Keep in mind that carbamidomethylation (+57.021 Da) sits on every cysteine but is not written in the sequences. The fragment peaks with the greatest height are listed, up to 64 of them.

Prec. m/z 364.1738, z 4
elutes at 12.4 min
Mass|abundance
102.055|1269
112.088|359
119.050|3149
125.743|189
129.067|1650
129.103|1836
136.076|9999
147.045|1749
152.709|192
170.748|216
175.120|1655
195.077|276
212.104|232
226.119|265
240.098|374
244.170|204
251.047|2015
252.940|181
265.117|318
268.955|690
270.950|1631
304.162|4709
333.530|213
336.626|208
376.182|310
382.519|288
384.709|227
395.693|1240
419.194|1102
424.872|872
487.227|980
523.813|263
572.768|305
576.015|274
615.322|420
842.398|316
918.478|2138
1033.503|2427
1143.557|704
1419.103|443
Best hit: YEQDKTNRDER
Confidence: secure, 99%
Elemental formula: C58H92N20O24 | Monoisotopic mass: 1452.6593 Da | Mass error: +4.6 ppm | Matched intensity: 59% | From protein: HTH cro/C1-type domain-containing protein (HMPREF9195_02266, A0AA87TE20) | Residues whose order the peaks leave open: Y1-Q3, T6-R8
Labelled peaks: 102.055 is imm. E, 112.088 is imm. R-NH3, 136.076 is imm. Y, 175.120 is y1, 265.117 is a2, 304.162 is y2, 395.693 is y6^2, 419.194 is y3, 487.227 is int TNRD, 572.768 is y9-NH3^2, 918.478 is y7, 1033.503 is y8, 1143.557 is y9-H2O

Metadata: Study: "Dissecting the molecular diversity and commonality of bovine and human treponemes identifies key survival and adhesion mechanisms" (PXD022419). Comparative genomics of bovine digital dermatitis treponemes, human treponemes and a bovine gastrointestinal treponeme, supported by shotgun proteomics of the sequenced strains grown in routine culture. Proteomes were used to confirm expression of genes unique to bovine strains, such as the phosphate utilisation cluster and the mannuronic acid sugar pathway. The digestion used trypsin. Which instrument? Q Exactive.